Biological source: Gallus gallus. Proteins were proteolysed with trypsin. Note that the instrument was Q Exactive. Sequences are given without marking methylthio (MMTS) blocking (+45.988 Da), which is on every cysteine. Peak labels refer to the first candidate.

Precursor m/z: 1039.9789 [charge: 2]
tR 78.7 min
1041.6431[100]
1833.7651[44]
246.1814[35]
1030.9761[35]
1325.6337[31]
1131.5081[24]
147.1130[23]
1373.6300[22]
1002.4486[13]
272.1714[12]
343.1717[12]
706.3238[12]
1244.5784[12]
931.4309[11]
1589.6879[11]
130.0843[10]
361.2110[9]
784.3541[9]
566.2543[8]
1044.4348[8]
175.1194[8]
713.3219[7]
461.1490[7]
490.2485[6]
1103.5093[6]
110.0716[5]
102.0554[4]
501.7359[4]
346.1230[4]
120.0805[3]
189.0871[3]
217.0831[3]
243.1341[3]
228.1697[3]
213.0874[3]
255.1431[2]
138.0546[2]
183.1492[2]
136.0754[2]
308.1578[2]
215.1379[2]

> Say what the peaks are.
ion	m/z
y1 +K	147.11
y2 +V	246.18
y3 +D	361.21
y4 +E	490.25
y6 +SE	706.32
b3 +EGR	343.17
b7	713.32
b8 +A	784.35
b9 +F	931.43
b10 +A	1002.45
b10++	501.74
b11 +E	1131.51
b11++	566.25
b12 +L	1244.58
b13 +E	1373.63
b15 +SE	1589.69
b17 +ED	1833.77
y1-NH3	130.08
y2-H2O	228.17
a1	102.06
a11	1103.51
parent-H2O++	1030.98
internal-ES-CO	189.09
internal-EL-CO	215.14
internal-ES	217.08
internal-EL	243.13
internal-ESE	346.12
internal-SEED	461.15
imm. F	120.08

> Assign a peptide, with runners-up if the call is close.
1) EGRPSGEAFAELESEEDVK (firm, 98%)

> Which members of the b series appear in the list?
b3, b7, b8, b9, b10, b11, b12, b13, b15 and b17.